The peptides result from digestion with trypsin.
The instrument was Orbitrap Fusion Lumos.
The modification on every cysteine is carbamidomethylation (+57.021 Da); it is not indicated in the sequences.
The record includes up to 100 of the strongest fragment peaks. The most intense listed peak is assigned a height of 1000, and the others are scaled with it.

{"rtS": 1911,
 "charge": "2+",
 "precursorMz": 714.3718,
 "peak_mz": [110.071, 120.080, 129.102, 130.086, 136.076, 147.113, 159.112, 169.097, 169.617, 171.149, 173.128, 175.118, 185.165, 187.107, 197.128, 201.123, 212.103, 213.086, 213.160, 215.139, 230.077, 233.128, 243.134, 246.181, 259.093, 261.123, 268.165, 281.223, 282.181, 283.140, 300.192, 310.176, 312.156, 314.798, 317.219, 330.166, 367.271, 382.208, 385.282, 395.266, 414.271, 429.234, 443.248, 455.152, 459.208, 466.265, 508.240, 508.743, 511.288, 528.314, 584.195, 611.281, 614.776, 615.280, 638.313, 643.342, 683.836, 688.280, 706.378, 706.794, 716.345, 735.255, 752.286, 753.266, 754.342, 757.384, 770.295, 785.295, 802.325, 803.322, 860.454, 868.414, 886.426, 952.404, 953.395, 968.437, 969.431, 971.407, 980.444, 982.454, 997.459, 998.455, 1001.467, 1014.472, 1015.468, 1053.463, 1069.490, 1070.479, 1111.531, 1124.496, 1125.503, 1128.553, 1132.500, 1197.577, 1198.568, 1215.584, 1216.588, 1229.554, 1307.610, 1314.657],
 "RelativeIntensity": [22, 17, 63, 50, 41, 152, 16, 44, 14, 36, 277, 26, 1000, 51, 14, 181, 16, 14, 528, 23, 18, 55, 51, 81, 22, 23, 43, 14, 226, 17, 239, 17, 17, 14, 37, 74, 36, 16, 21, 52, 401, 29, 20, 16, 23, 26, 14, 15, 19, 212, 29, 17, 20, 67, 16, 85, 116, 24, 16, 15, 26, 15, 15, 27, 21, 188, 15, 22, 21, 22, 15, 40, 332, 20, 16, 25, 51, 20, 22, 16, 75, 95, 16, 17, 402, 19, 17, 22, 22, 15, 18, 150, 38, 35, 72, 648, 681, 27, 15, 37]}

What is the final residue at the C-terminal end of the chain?
It is lysine (K).

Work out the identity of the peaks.
y1-H2O	129.102
y1-NH3	130.086
y1	147.113
int. VS-CO	159.112
int. PA	169.097
int. SL-CO	173.128
a2	185.165
int. VS	187.107
int. SL	201.123
int. NP	212.103
b2	213.160
int. LE-CO	215.139
int. ND	230.077
int. LE	243.134
y2	246.181
int. EE	259.093
int. PAV	268.165
b3-H2O	282.181
int. NPA	283.140
b3	300.192
int. SLE-H2O	312.156
y3	317.219
int. SLE	330.166
int. NPAV	382.208
b4-H2O	395.266
y4	414.271
int. VSLE	429.234
int. SLEE	459.208
y9(2+)	508.240
y9(2+) iso1	508.743
y5-NH3	511.288
y5	528.314
y6	643.342
y7	757.384
y8-H2O	868.414
y8	886.426
b9	1014.472
y9	1015.468
b10	1111.531
y10	1128.553
y11-H2O	1197.577
y11-NH3	1198.568
y11	1215.584
y11 iso1	1216.588
y12	1314.657

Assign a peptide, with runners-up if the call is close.
IVSLEENDNPAVK 0.99

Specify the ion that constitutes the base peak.
m/z 185.165 is identified as a2, representing the first 2 residues (IV), charge 1+, minus CO.

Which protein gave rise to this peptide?
RagB/SusD family nutrient uptake outer membrane protein (CUB97_06185, A0A2M8M9H4), residues 511 to 523 (shared; other genes: 3).

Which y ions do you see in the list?
y1, y2, y3, y4, y5, y6, y7, y8, y9, y10, y11 and y12.

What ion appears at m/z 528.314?
m/z 528.314: y5, the last 5 residues (NPAVK), charge 1+.